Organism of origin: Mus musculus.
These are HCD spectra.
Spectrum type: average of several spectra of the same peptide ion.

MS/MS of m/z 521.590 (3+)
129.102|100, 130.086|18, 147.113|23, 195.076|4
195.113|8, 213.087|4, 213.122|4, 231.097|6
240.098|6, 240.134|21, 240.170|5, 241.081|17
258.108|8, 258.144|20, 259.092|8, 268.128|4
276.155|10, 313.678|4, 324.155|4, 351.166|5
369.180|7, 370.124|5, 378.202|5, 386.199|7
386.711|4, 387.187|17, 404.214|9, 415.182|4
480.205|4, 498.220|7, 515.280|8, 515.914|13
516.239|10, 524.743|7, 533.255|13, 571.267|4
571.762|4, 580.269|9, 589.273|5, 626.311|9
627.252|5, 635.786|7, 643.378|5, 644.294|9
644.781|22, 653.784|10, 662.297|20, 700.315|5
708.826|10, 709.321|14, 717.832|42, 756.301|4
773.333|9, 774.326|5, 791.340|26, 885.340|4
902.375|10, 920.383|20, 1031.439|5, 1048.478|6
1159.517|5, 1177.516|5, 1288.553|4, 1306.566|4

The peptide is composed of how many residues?
It contains 12 residues.

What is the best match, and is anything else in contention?
* KKEEKEEEEQEK (0.99)

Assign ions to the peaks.
129.102 b2^2, 130.086 y1-NH3, 147.113 y1, 231.097 int(EE-CO), 240.098 int(EQ-H2O), 240.170 b2-NH3, 241.081 int(EE-H2O), 258.108 int(EQ), 258.144 b4^2, 259.092 int(EE), 276.155 y2, 313.678 b5-NH3^2, 378.202 b6-NH3^2, 386.199 y3-H2O, 386.711 b6^2, 387.187 y3-NH3, 404.214 y3, 515.280 b4, 515.914 p-NH3^3, 524.743 y8^2, 533.255 y4, 571.267 b9-H2O^2, 571.762 b9-NH3^2, 635.786 b10-NH3^2, 643.378 b5, 644.781 y10-H2O^2, 653.784 y10^2, 662.297 y5, 700.315 b11-NH3^2, 708.826 b11^2, 709.321 y11-NH3^2, 717.832 y11^2, 773.333 y6-H2O, 774.326 y6-H2O 13C, 791.340 y6, 902.375 y7-H2O, 920.383 y7, 1048.478 y8, 1177.516 y9, 1288.553 y10-H2O, 1306.566 y10

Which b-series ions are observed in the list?
b2, b4, b5, b6 and b11.

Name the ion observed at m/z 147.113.
Peak m/z 147.113 -> y1: the last residue (K), charge 1+.

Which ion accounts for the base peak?
m/z 129.102 is due to b2^2, that is, the first 2 residues (KK), charge 2+.

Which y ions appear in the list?
y1, y2, y3, y4, y5, y6, y7, y8, y9, y10 and y11.